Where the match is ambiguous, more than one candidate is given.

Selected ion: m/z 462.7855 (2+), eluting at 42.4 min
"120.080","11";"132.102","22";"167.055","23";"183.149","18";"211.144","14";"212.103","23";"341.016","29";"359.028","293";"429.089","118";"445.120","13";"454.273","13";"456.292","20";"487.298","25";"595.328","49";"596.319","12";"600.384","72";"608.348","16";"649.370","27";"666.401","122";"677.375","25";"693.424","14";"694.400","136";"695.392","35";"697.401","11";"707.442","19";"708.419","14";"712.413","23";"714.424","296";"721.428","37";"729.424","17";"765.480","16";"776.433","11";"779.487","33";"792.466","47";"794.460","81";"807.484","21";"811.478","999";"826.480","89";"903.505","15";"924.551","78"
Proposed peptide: IPNLRNVV
Reliability: 0.99
Modified residues: none; Elemental formula: C41H73N13O11; Explained intensity: 59%; Cleavages seen: 6 of 7; Protein match: Low-density lipoprotein receptor (LDLR, P01130); Residues: 423-430; Protein's organism: Homo sapiens; Observed mass: 923.556 Da
Identified fragments: 487.298 y4 | 600.384 y5 | 714.424 y6 | 811.478 y7 | 211.144 b2 | 708.419 b6 | 807.484 b7 | 697.401 y6-17 | 183.149 a2 | 779.487 a7 | 454.273 prec-17^2+ | 212.103 int. PN | 595.328 int. PNLRN | 694.400 int. PNLRNV

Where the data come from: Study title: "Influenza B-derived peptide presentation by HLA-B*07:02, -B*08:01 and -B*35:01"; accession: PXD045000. Origin (species): Homo sapiens. Sample details: strain: C1R.B*07:02; material: B-lymphoblastoid cells; genotype: transfected with HLA-B*07:02; treatment: uninfected; extract: HLA class I peptides immunopurified with W6/32 antibody; fraction: pool 9. Protease treatment was omitted before the peptides were measured. Instrument | Q Exactive.